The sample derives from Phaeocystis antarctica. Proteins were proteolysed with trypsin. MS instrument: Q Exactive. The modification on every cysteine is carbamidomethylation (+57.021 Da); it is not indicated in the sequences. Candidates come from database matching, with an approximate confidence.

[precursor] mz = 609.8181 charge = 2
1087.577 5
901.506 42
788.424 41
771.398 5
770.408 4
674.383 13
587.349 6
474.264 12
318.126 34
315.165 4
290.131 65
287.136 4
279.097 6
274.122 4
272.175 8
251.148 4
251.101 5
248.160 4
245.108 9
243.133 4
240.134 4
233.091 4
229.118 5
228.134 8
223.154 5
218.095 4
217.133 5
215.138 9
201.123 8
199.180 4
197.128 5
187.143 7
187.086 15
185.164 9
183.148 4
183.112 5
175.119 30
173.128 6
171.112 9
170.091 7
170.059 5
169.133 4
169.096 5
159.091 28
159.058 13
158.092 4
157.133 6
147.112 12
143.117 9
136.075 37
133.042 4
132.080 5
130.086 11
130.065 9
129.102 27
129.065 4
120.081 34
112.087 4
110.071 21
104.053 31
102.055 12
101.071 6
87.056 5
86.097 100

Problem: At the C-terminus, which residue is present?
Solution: R = arginine.

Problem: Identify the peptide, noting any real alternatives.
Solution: MWINSLGIER (prob. 99%)

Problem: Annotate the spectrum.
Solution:
immonium L/I: 86.097
immonium N: 87.056
immonium E: 102.055
immonium M: 104.053
immonium R-NH3: 112.087
internal LG-CO: 143.117
y_1-NH3: 158.092
immonium W: 159.091
internal LG: 171.112
internal SL-CO: 173.128
y_1: 175.119
internal SL-H2O: 183.112
internal SL: 201.123
internal IE-CO: 215.138
internal IN: 228.134
internal IE: 243.133
y_2-NH3: 287.136
a_2: 290.131
internal INS: 315.165
b_2: 318.126
y_4: 474.264
y_5: 587.349
y_6: 674.383
y_7-H2O: 770.408
y_7-NH3: 771.398
y_7: 788.424
y_8: 901.506
y_9: 1087.577

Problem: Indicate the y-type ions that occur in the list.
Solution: y1, y4, y5, y6, y7, y8 and y9.